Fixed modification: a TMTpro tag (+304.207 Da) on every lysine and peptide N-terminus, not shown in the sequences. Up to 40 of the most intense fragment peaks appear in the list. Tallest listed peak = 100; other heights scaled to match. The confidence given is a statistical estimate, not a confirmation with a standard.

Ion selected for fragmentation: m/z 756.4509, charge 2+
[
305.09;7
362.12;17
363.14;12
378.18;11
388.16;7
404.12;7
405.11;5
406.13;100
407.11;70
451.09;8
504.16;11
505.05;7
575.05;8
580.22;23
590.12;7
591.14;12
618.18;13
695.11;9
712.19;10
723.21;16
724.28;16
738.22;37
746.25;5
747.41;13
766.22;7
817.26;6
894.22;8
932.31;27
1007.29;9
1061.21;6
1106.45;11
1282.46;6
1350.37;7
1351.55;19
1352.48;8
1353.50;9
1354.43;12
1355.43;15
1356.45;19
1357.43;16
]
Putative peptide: TVLQADEK
Confidence: firm
PTMs: only the fixed ones | Chemical formula: C54[13C]14H116N12[15N]4O21 | Monoisotopic mass: 1510.8852 Da | Backbone bonds with an ion: 7 of 7 | Neutral mass: 1510.887 Da | Order not fixed by the main ion series: none
Peak identities:
m/z 378.18: a1
m/z 406.13: b1
m/z 451.09: y1
m/z 504.16: y6++
m/z 580.22: y2
m/z 590.12: a3
m/z 618.18: b3
m/z 695.11: y3
m/z 746.25: b4
m/z 747.41: precursor-H2O++
m/z 766.22: y4
m/z 817.26: b5
m/z 894.22: y5
m/z 932.31: b6
m/z 1007.29: y6
m/z 1061.21: b7
m/z 1106.45: y7

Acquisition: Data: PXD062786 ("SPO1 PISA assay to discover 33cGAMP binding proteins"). This sample is of Bacillus phage SPO1 origin. Sample details: material: phage-infected cell lysate; extract: soluble protein after heat treatment (PISA); multiplexed conditions: buffer control, 3′3′-cGAMP 200 µM, 3′3′-cGG 200 µM; heat gradient 48–58 °C. Enzymatic digestion was performed using trypsin. Acquisition: CID on Orbitrap Eclipse. MS2 resolution: low (0.5 m/z tolerance).